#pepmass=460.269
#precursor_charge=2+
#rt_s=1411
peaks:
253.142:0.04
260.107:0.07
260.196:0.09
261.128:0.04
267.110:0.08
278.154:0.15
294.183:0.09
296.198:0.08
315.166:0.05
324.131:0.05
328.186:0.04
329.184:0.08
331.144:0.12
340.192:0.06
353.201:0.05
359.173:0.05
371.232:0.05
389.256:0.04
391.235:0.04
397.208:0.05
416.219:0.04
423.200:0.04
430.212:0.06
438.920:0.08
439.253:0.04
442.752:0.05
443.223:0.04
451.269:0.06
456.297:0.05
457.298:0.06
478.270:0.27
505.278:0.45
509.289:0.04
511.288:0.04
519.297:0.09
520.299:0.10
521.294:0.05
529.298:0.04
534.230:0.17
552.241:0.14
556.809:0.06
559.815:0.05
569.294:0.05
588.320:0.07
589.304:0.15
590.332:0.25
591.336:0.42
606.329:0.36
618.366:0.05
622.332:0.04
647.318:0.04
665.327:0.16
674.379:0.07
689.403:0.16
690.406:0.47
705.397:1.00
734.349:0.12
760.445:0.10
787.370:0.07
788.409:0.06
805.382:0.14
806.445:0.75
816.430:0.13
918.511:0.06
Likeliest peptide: LTVQSLMK
Confidence in the match: 0.99
Next best: none found
Modifications: none | Theoretical neutral mass: 918.5208 Da | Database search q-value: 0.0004 | Organism: Myxococcus xanthus | Order taken from the database: M7-K8
Annotated peaks:
261.128: y2-NH3
278.154: y2
296.198: b3-H2O
315.166: internal-VQS
329.184: internal-TVQ
353.201: y6²⁺
391.235: y3
478.270: y4
511.288: b5-H2O
529.298: b5
588.320: y5-H2O
589.304: y5-NH3
606.329: y5
705.397: y6
806.445: y7

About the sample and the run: Sample species: Myxococcus xanthus DK 1622. Conditions of this sample: strain: DK1622 background; material: cells. The digest was prepared with trypsin. Data were collected with HCD fragmentation on Orbitrap Exploris 480.